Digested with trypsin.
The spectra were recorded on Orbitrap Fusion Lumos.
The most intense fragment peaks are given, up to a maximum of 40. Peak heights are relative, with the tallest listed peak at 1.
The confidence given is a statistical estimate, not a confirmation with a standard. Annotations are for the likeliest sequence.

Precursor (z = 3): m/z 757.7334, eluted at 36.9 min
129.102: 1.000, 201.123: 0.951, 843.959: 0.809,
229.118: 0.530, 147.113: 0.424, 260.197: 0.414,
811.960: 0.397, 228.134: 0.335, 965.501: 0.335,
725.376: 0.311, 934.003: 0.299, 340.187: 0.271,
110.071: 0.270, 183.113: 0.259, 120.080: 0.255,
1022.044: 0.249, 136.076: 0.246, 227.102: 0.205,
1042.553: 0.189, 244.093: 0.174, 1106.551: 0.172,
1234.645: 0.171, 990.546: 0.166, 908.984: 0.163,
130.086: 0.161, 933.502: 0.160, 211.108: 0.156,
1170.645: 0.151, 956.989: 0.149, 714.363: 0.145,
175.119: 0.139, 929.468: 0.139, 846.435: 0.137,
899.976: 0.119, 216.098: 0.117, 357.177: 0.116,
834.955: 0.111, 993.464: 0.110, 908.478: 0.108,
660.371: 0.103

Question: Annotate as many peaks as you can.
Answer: 147.113 y1; 260.197 y2; 660.371 y5; 846.435 y7; 993.464 y8; 1106.551 y9; 1234.645 y10; 843.959 y14^2; 908.478 y15^2; 965.501 y16^2; 1022.044 y17^2; 229.118 b2; 129.102 y1-H2O; 130.086 y1-NH3; 929.468 y8-CH4SO; 1042.553 y9-CH4SO; 1170.645 y10-CH4SO; 811.960 y14-CH4SO^2; 834.955 y14-H2O^2; 933.502 y16-CH4SO^2; 956.989 y16-NH3^2; 211.108 b2-H2O; 201.123 a2; 216.098 internal NE-CO; 227.102 internal EP; 228.134 internal IN; 244.093 internal NE; 340.187 internal PEL; 357.177 internal INE; 908.984 y15^2 M+1; 934.003 y16-CH4SO^2 M+1

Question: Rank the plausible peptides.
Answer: EVINEPELIKLM[Oxidation]GEREDLK
Chance of being right: 0.99

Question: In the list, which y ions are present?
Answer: y1, y2, y5, y7, y8, y9, y10, y14, y15, y16 and y17.

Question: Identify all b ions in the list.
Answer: b2.